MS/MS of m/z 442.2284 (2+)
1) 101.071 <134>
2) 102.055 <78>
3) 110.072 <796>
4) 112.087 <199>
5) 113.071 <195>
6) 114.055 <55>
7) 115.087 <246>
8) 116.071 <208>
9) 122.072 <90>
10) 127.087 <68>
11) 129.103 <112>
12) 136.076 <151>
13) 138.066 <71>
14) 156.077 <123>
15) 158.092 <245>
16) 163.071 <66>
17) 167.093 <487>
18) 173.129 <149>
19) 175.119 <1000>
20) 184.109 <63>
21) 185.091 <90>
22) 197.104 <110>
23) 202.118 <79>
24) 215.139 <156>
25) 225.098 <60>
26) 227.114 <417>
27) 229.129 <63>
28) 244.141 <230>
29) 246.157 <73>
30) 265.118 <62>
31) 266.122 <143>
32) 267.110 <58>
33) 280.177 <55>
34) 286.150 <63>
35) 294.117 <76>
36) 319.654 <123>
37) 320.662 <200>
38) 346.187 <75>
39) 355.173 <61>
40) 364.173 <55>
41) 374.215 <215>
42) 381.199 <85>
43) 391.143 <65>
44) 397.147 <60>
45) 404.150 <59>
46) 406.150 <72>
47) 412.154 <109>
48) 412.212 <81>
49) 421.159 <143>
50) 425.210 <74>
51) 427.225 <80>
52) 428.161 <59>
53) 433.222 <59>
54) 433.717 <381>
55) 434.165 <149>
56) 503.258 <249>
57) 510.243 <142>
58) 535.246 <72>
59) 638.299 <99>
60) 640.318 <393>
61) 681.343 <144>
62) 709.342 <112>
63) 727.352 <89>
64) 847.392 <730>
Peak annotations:
175.119  y1
246.157  y2
374.215  y3
503.258  y4
640.318  y5
320.662  y5++
244.141  b2
381.199  b3
510.243  b4
638.299  b5
319.654  b5++
709.342  b6
355.173  b6++
158.092  y1-NH3
229.129  y2-NH3
227.114  b2-NH3
364.173  b3-NH3
681.343  a6
433.222  parent-H2O++
433.717  parent-NH3++
267.110  int HE
101.071  imm Q
102.055  imm E
110.072  imm H
112.087  imm R-NH3
Ranking: {"SRHEQAR": "99%"}
Modifications: none | Precursor mass error: +0.3 ppm | Share of listed intensity explained: 53% | Bonds covered: 5 of 6 | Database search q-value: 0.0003 | Protein: Filaggrin (FLG, P20930) | Species: Homo sapiens | Neutral mass: 882.442 Da | Stretches of unproven order: S1-R2

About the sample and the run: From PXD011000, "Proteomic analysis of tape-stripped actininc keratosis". The biological source of the sample is Homo sapiens. Digestion protease: trypsin. Instrument used: Q Exactive. Fragmentation used: HCD.